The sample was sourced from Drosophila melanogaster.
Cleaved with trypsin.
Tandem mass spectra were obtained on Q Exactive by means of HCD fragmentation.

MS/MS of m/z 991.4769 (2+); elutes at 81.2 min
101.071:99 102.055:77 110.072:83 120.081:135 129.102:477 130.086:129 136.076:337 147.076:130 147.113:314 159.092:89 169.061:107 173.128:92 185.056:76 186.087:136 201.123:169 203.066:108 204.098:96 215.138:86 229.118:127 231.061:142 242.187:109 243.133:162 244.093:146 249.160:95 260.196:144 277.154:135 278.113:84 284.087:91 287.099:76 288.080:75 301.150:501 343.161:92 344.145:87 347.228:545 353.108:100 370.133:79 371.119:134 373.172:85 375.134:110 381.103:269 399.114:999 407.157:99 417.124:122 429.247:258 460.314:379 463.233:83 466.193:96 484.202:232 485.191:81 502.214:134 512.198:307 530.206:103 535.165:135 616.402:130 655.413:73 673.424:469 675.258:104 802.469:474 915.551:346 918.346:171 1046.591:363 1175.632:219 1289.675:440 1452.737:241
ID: EGN(deam)DLYNEMIEGGVISLK (prob. 98%)
Modified residues: deamidation on N3 | Elemental formula: C85H136N20O32S | Intensity explained: 76% | Stretches of unproven order: E1-D4, G13-V14
Annotated peaks: 147.11 y_1, 260.20 y_2, 347.23 y_3, 460.31 y_4, 616.40 y_6, 673.42 y_7, 802.47 y_8, 915.55 y_9, 1046.59 y_10, 1175.63 y_11, 1289.68 y_12, 1452.74 y_13, 417.12 b_4, 530.21 b_5, 129.10 y_1-H2O, 130.09 y_1-NH3, 242.19 y_2-H2O, 655.41 y_7-H2O, 169.06 b_2-H2O, 284.09 b_3-H2O, 399.11 b_4-H2O, 512.20 b_5-H2O, 675.26 b_6-H2O, 918.35 b_8-H2O, 102.06 a_1, 502.21 a_5, 173.13 internal-IS-CO, 201.12 internal-IS, 203.07 internal-N(deam)D-CO, 215.14 internal-IE-CO, 229.12 internal-DL, 231.06 internal-N(deam)D, 243.13 internal-IE, 244.09 internal-NE, 249.16 internal-LY-CO, 277.15 internal-LY, 278.11 internal-YN, 288.08 internal-GN(deam)D, 343.16 internal-EGGV, 344.15 internal-N(deam)DL, 375.13 internal-NEM, 407.16 internal-YNE, 136.08 Y immonium